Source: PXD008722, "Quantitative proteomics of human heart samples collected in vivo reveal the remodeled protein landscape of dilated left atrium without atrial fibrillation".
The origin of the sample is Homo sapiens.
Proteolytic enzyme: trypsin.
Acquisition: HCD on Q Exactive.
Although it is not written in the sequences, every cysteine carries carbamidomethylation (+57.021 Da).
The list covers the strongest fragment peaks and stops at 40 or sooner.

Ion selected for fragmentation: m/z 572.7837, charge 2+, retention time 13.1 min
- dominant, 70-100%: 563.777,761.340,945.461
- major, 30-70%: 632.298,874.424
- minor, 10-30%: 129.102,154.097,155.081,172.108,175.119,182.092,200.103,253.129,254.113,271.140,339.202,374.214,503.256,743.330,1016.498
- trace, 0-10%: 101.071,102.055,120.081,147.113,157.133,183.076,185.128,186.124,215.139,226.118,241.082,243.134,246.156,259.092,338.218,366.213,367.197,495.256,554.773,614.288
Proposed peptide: QAALEEEQAR - 99%
Elemental formula: C46H77N15O19 | Mass error: +0.7 ppm | Intensity explained: 86% | Backbone bonds with an ion: 9 of 9 | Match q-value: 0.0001 | Protein: Phosphatidylinositol-binding clathrin assembly protein (PICALM, Q13492) | Location: 325-334 | Organism: Homo sapiens | Neutral mass: 1143.553 Da | Order taken from the database: none
Ion assignments: y6 = 761.34, y8 = 945.46, precursor-H2O^2+ = 563.78, y5 = 632.30, y7 = 874.42, b2-H2O = 182.09, y4 = 503.26, a2 = 172.11, b2 = 200.10, y6-H2O = 743.33, b3 = 271.14, y9 = 1016.50, b3-H2O = 253.13, y1 = 175.12, y3 = 374.21, b3-NH3 = 254.11, AL-CO internal = 157.13, y2 = 246.16, LE internal = 243.13, b2-NH3 = 183.08, a1 = 101.07, b4-H2O = 366.21, b4-NH3 = 367.20, Imm-E = 102.06, y5-H2O = 614.29, AL internal = 185.13, EE-H2O internal = 241.08, LE-CO internal = 215.14, b5-H2O = 495.26, EE internal = 259.09